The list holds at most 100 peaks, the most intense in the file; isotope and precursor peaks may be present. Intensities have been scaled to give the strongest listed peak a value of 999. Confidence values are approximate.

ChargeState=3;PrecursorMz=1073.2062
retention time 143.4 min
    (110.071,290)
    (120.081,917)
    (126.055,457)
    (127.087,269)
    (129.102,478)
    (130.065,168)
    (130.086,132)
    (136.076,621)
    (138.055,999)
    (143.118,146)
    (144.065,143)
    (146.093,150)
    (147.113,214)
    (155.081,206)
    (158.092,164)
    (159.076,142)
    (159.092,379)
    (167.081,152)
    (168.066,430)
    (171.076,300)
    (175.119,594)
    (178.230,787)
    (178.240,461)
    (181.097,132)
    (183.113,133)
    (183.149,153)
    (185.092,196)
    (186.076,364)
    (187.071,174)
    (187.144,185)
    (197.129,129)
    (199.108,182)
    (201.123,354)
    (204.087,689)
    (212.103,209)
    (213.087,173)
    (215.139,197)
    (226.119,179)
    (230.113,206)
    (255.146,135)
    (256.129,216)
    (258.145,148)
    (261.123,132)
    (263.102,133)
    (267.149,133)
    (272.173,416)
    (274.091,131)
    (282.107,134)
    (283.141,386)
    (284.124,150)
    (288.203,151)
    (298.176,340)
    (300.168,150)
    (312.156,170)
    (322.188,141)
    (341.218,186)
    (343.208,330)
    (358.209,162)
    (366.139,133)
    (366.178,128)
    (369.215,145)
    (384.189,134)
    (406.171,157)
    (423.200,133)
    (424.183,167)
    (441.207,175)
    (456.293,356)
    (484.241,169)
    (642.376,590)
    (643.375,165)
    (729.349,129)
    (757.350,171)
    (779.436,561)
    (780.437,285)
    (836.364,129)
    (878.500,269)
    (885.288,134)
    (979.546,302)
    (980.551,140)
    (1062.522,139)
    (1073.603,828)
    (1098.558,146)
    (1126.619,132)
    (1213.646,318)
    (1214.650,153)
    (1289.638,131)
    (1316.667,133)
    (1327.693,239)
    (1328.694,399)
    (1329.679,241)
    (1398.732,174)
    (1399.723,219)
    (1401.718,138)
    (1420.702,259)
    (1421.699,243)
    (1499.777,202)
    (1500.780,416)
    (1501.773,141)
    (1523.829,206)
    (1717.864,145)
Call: (carb)-QKTGLDSPTGIDFSDITANSFTVHWIAPR (medium, 80%); QK(carb)TGLDSPTGIDFSDITANSFTVHWIAPR (very low, 10%)
Too few site-determining ions to place the modification firmly.
Observed mass: 3216.597 Da
Marked peaks for the leading candidate:
m/z 110.071: imm(H)
m/z 120.081: imm(F)
m/z 158.092: y1-NH3
m/z 159.092: imm(W)
m/z 175.119: y1
m/z 255.146: y2-NH3
m/z 256.129: internal PTG
m/z 272.173: y2
m/z 283.141: b2-NH3
m/z 300.168: b2
m/z 343.208: y3
m/z 369.215: internal PTGI
m/z 384.189: b3-NH3
m/z 441.207: b4-NH3
m/z 456.293: y4
m/z 484.241: internal PTGID
m/z 642.376: y5
m/z 643.375: y5 iso1
m/z 779.436: y6
m/z 780.437: y6 iso1
m/z 878.500: y7
m/z 979.546: y8
m/z 980.551: y8 iso1
m/z 1126.619: y9
m/z 1213.646: y10
m/z 1214.650: y10 iso1
m/z 1327.693: y11
m/z 1398.732: y12
m/z 1399.723: y12 iso1
m/z 1499.777: y13

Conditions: The sample is from Homo sapiens. Sample conditions: material: nucleus pulposus; treatment: ex vivo explant culture with heavy arginine and lysine in hypoxia (1% oxygen); time: 7 days; medium: arginine- and lysine-free alpha-MEM with 10% dialysed FBS, Arg6 and Lys4. Protease used: trypsin. For these measurements the instrument was Orbitrap Fusion Lumos and fragmentation was done by HCD.